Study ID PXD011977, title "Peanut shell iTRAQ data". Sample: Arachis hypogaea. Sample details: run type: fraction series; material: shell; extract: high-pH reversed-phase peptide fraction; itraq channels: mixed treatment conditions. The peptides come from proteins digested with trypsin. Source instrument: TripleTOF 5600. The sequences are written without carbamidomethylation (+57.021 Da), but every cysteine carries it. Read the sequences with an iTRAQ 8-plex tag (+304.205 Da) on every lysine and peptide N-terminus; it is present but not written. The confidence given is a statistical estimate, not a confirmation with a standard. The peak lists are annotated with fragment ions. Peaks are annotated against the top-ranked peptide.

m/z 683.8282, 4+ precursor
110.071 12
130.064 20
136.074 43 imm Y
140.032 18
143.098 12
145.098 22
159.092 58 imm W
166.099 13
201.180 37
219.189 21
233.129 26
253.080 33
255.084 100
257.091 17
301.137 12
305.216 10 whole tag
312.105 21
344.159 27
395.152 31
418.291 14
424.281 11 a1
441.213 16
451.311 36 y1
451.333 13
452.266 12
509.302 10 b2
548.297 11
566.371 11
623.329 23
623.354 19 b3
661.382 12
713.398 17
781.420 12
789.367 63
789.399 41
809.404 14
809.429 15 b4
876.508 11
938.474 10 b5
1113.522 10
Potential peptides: {"FGNWESGENVPYTAYFDK": "90%"}
Modified residues: only the fixed ones; Elemental formula: C113[13C]14H178N28[15N]2O37; Monoisotopic mass: 2731.3380 Da; Precursor error: -19.8 ppm; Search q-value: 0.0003; Measured neutral mass: 2731.284 Da; Order not fixed by the main ion series: F1-G2, S6-D17